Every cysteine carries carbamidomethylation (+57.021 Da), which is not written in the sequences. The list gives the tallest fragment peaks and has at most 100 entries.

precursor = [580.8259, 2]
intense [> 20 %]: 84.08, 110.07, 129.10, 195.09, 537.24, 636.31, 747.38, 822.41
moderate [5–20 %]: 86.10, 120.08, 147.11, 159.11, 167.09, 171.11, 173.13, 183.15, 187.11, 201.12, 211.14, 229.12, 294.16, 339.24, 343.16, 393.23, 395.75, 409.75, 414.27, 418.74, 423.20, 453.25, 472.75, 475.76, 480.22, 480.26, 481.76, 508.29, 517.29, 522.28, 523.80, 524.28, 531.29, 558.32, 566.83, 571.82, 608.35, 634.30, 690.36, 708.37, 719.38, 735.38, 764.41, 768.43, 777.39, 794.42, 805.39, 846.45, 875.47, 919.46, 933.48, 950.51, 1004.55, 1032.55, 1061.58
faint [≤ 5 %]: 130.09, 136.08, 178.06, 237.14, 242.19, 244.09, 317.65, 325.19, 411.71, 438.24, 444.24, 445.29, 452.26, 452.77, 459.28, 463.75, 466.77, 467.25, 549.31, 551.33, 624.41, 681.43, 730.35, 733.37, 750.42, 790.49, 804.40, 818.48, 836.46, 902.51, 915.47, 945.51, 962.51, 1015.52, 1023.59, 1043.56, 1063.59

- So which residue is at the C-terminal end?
  Lysine, written K.

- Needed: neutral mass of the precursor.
  Evaluating 2 × (m/z − 1.00728) gives 1159.637 Da.

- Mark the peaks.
  K-17 immonium (84.08) | L/I immonium (86.10) | y_1-18 (129.10) | y_1-17 (130.09) | y_1 (147.11) | a_2 (183.15) | b_2 (211.14) | y_2 (294.16) | b_3 (339.24) | y_7(2+) (411.71) | y_3 (423.20) | y_8-17(2+) (467.25) | y_8(2+) (475.76) | precursor-18(2+) (571.82) | y_6-18 (690.36) | y_6 (708.37) | y_7-18 (804.40) | y_7-17 (805.39) | y_7 (822.41) | y_8-17 (933.48) | y_8 (950.51) | y_9 (1063.59)

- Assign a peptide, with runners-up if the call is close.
  PIKNLTAEM[+15.9949]K
Posterior probability: 0.90